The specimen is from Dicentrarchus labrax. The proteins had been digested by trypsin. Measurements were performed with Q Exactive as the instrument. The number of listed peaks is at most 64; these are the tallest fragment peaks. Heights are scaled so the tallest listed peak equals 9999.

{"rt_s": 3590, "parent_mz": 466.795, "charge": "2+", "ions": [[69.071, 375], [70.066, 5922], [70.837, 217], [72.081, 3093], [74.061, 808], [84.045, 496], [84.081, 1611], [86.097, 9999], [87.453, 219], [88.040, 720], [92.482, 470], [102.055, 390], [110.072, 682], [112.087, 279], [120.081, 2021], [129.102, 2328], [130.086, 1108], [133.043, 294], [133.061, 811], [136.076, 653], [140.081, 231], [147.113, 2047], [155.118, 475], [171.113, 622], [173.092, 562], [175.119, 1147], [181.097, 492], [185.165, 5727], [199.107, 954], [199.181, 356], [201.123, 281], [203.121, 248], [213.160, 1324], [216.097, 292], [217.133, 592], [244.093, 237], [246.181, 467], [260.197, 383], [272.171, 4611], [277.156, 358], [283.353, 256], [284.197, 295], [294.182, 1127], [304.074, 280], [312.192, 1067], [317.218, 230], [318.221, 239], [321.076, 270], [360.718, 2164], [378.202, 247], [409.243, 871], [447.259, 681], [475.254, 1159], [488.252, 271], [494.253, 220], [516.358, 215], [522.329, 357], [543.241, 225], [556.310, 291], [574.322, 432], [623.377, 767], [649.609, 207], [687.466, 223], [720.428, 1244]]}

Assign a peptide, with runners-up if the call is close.
1) IVPTIYVK (very high)

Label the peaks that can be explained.
70.066 imm(P); 72.081 imm(V); 74.061 imm(T); 84.081 imm(K-NH3); 86.097 imm(L/I); 129.102 y1-H2O; 130.086 y1-NH3; 136.076 imm(Y); 147.113 y1; 171.113 int. PT-CO; 181.097 int. PT-H2O; 185.165 a2; 199.107 int. PT; 213.160 b2; 246.181 y2; 277.156 int. IY; 312.192 y5 2+; 360.718 y6 2+; 378.202 int. TIY; 409.243 y3; 475.254 int. PTIY; 522.329 y4; 574.322 int. PTIYV; 623.377 y5; 720.428 y6

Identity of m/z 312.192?
m/z 312.192 is y5 2+: the last 5 residues (TIYVK), charge 2+.

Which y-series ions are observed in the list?
y1, y2, y3, y4, y5 and y6.